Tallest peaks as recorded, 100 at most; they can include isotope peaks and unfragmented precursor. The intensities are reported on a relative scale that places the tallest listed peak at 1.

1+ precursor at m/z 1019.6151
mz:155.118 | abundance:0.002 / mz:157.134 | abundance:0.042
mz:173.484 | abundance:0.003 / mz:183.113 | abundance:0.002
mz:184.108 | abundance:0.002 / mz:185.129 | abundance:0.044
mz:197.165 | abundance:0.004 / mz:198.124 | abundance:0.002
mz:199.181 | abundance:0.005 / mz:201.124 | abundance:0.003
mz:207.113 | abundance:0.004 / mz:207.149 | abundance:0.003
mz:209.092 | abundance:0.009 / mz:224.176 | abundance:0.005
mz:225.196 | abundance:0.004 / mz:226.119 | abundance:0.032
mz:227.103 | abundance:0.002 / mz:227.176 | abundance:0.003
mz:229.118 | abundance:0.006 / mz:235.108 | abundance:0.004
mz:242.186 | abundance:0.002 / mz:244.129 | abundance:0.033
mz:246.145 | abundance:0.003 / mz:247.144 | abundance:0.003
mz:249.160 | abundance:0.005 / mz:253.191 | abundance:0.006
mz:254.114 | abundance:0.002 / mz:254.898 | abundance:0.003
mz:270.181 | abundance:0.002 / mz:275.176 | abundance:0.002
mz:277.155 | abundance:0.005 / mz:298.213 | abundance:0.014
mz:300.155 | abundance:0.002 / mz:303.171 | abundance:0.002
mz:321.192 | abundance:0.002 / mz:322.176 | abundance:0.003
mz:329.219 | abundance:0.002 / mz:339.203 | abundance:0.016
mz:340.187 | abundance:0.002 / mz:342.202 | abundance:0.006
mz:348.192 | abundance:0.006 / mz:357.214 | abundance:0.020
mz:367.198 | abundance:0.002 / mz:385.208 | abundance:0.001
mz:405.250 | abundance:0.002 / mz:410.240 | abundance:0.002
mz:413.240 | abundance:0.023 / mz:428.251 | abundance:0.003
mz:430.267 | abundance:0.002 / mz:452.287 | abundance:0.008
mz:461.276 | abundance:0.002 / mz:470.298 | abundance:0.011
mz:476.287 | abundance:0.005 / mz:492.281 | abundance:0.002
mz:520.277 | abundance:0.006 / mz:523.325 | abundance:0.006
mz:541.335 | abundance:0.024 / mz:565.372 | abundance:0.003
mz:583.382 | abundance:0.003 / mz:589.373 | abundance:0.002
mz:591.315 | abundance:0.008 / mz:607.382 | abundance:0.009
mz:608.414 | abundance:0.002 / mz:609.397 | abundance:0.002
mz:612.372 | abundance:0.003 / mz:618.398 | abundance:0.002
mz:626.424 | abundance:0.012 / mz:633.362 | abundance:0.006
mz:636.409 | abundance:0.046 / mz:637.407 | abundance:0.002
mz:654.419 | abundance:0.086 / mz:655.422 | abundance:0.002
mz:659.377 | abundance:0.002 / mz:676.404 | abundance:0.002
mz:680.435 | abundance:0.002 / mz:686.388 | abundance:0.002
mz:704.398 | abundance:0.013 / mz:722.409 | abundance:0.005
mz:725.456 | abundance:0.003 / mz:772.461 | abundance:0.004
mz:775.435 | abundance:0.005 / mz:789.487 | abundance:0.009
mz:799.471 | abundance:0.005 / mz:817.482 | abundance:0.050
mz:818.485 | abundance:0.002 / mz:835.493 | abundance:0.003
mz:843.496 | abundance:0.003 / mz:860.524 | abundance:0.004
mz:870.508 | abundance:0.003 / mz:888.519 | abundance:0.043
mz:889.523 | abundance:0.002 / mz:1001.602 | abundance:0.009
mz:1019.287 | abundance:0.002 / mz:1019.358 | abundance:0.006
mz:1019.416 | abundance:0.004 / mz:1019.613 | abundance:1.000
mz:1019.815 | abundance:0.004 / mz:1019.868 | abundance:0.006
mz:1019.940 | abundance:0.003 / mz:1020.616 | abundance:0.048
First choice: ALLDKLYAL [0.99]
Mods: none; Elemental formula: C49H82N10O13; Precursor mass error: +1.5 ppm; Bonds covered: 7 of 8; Protein match: U3 small nucleolar ribonucleoprotein protein IMP3 (IMP3, Q9NV31); Residues: 78-86; Taxon: Homo sapiens; Residues whose order the peaks leave open: A1-L2
Marked peaks: [(1019.613, "parent"), (654.419, "b6"), (817.482, "b7"), (636.409, "b6-H2O"), (185.129, "b2"), (888.519, "b8"), (157.134, "a2"), (244.129, "int. DK"), (541.335, "b5"), (413.240, "b4"), (357.214, "int. LDK"), (298.213, "b3"), (704.398, "y6-H2O"), (626.424, "a6"), (470.298, "int. LLDK"), (789.487, "a7"), (1001.602, "parent-H2O"), (607.382, "y5"), (229.118, "int. LD"), (348.192, "y3-H2O"), (342.202, "int. LLD"), (520.277, "int. DKLY"), (523.325, "b5-H2O"), (476.287, "int. KLYA"), (249.160, "int. LY-CO"), (277.155, "int. LY"), (722.409, "y6"), (199.181, "int. LL-CO"), (799.471, "b7-H2O"), (235.108, "int. YA"), (860.524, "a8"), (207.113, "int. YA-CO"), (227.176, "int. LL"), (835.493, "y7"), (201.124, "int. LD-CO"), (870.508, "b8-H2O"), (655.422, "b6 M+1"), (461.276, "y4-H2O"), (405.250, "int. KLY"), (889.523, "b8 M+1"), (818.485, "b7 M+1"), (242.186, "int. KL"), (637.407, "b6-H2O M+1")]

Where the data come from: Species: Homo sapiens. Note that the peptides were measured with no protease digestion. These are HCD spectra acquired on Orbitrap Fusion.